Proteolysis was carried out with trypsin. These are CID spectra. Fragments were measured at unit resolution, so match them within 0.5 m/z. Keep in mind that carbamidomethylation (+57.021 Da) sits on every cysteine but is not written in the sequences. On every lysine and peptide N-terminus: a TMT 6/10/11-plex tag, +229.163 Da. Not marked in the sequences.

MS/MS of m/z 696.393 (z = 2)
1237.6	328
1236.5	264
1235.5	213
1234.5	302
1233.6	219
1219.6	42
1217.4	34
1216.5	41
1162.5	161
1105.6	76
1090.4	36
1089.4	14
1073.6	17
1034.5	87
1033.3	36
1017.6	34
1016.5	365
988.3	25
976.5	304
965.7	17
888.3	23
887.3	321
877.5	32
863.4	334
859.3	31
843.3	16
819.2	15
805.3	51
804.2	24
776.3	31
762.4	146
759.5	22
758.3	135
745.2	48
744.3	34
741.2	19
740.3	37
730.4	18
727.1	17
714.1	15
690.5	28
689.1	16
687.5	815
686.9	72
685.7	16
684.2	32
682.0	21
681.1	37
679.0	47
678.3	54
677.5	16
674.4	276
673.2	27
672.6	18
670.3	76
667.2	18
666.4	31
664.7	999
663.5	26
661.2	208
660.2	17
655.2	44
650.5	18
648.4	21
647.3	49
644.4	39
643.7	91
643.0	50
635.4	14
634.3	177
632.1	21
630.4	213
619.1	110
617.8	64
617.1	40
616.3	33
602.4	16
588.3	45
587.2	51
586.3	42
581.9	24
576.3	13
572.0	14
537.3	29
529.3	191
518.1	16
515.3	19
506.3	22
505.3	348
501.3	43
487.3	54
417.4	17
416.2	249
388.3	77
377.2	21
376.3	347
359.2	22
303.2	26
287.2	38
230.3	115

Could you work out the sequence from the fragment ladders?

The precursor's neutral mass is 1390.771 Da, given m/z 696.393 and charge 2+.

The y series goes from the C-terminus, and its starting value is water plus a proton (19.018):
y1 376.3: +357.3 = K(+229.16)
y2 505.3: +129.0 = E
y3 634.3: +129.0 = E
y4 762.4: +128.1 = Q
y5 863.4: +101.0 = T
y6 976.5: +113.1 = L/I
y7 1105.6: +129.1 = E
From the last y ion to the whole peptide (MH+): 286.2 = G with the terminal +229.16

b ions read from the N-terminal end; the starting point is a proton (1.007):
b1 287.2: +286.2 = G with the terminal +229.16
b2 416.2: +129.0 = E
b3 529.3: +113.1 = L/I
b4 630.4: +101.1 = T
b5 758.3: +127.9 = Q
b6 887.3: +129.0 = E
b7 1016.5: +129.2 = E
From the last b ion up to MH+ less water: 357.3 = K(+229.16)

The matched peptide is GELTQEEK, calculated mass 1390.771 Da. Caveat: nothing in these steps tells L from I.

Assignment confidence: confident
Identified fragments: b1 (287.2), y1-NH3 (359.2), y1 (376.3), y1 isotope (377.2), a2 (388.3), b2 (416.2), y2-H2O (487.3), a3 (501.3), y2 (505.3), y2 isotope (506.3), b3 (529.3), y3-H2O (616.3), b4 (630.4), y3 (634.3), y3 isotope (635.4), p-H2O++ (687.5), b5-H2O (740.3), b5-H2O isotope (741.2), y4-H2O (744.3), b5 (758.3), y4 (762.4), y5 (863.4), b6 (887.3), b6 isotope (888.3), y6 (976.5), b7 (1016.5), b7 isotope (1017.6), y7 (1105.6)